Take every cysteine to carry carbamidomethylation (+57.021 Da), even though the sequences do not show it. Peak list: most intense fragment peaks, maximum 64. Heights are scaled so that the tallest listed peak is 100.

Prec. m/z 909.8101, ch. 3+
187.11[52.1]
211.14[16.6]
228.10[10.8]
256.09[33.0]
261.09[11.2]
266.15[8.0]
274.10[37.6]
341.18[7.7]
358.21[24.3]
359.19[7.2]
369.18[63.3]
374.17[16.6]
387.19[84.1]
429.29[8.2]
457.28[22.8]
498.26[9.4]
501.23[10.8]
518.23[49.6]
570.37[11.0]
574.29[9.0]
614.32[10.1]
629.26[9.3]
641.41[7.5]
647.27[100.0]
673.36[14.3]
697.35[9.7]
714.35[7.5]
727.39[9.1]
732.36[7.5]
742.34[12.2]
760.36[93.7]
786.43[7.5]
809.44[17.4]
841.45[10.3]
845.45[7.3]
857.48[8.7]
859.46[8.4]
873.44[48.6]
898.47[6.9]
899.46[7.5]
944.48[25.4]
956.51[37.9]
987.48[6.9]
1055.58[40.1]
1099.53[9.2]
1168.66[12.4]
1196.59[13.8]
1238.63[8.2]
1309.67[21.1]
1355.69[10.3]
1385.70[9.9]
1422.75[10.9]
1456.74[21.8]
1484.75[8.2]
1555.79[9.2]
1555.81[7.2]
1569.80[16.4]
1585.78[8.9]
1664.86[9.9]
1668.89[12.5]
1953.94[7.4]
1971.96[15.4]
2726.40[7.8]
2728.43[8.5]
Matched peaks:
  187.11 y2
  211.14 int. PL
  256.09 b3-H2O
  261.09 int. ME
  274.10 b3
  358.21 int. PLF
  369.18 b4-H2O
  374.17 int. IME
  387.19 b4
  457.28 int. PLFV
  498.26 int. PVSVD
  518.23 b5
  570.37 int. PLFVI
  629.26 b6-H2O
  647.27 b6
  732.36 a7
  742.34 b7-H2O
  760.36 b7
  845.45 a8
  873.44 b8
  944.48 b9
  1953.94 b19-H2O
  1971.96 b19
Rank 1: (fo)-SGTIMELLAEDGKPVSVDTPLFVIAP, 40%
Measured neutral mass: 2726.408 Da

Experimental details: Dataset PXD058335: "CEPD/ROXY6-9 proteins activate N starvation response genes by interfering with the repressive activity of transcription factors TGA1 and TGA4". The biological source of the sample is Arabidopsis thaliana. Sample conditions: strain: Col-0; material: root; treatment: biotin 150 µM, 1 h; extract: streptavidin pull-down of biotinylated proteins. Enzymatic digestion was performed using trypsin. MS/MS acquired on Q Exactive HF. Multiply charged fragments may be listed at their singly charged m/z, since the data were charge-deconvoluted.